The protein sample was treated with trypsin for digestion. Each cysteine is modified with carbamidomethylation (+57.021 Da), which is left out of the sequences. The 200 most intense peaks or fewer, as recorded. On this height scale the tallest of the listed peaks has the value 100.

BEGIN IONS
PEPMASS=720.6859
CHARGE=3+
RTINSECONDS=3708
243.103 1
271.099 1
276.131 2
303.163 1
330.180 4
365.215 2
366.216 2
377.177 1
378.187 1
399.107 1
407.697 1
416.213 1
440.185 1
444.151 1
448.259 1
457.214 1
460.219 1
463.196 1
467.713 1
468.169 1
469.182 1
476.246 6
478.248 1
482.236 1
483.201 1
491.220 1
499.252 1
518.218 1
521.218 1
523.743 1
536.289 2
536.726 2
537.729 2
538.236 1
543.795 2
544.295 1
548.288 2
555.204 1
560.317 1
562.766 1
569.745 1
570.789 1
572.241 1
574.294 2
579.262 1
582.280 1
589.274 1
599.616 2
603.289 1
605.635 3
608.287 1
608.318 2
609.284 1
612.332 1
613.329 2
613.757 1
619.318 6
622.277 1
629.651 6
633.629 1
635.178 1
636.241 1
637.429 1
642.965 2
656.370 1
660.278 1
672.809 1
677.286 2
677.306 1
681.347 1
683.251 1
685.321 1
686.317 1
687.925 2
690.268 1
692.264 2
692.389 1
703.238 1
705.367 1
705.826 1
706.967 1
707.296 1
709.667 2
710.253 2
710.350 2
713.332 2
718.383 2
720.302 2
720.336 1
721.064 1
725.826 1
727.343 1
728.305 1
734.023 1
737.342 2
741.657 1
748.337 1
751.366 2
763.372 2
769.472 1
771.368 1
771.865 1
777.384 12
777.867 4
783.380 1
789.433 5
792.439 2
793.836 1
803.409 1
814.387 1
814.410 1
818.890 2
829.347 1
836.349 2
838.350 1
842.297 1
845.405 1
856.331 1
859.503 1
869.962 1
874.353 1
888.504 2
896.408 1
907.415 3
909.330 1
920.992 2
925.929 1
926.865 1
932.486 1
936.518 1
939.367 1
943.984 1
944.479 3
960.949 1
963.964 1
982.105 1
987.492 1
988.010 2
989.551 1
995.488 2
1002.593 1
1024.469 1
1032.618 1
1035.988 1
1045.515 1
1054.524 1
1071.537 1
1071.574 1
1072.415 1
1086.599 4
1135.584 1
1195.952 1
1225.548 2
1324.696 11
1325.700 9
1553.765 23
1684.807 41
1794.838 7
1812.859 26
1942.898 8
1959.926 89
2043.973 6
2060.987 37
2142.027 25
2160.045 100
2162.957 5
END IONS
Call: VTFQMNDTHPTVAVAELMR
Confidence: 99%
Competing matches: n/a
Mods: none
Theoretical neutral mass: 2159.0503 Da
Matched intensity: 68%
Backbone bonds with an ion: 14 of 18
Observed mass: 2159.036 Da
Fragment matches:
m/z 276.131: internal FQ
m/z 330.180: b3-H2O
m/z 377.177: internal TFQ
m/z 476.246: b4
m/z 521.218: internal FQMN
m/z 537.729: b9++
m/z 543.795: y10++
m/z 544.295: y10++ M+1
m/z 548.288: y4
m/z 589.274: b5-H2O
m/z 612.332: y11++
m/z 619.318: y5
m/z 677.306: b12-H2O++
m/z 686.317: b12++
m/z 713.332: b13-NH3++
m/z 718.383: y6
m/z 771.368: b14++
m/z 771.865: b14++ M+1
m/z 777.384: y14++
m/z 789.433: y7
m/z 836.349: b7
m/z 888.504: y8
m/z 989.551: y9
m/z 1086.599: y10
m/z 1324.696: y12
m/z 1325.700: y12 M+1
m/z 1553.765: y14
m/z 1684.807: y15
m/z 1794.838: y16-H2O
m/z 1812.859: y16
m/z 1942.898: y17-NH3
m/z 1959.926: y17
m/z 2043.973: y18-NH3
m/z 2060.987: y18
m/z 2160.045: prec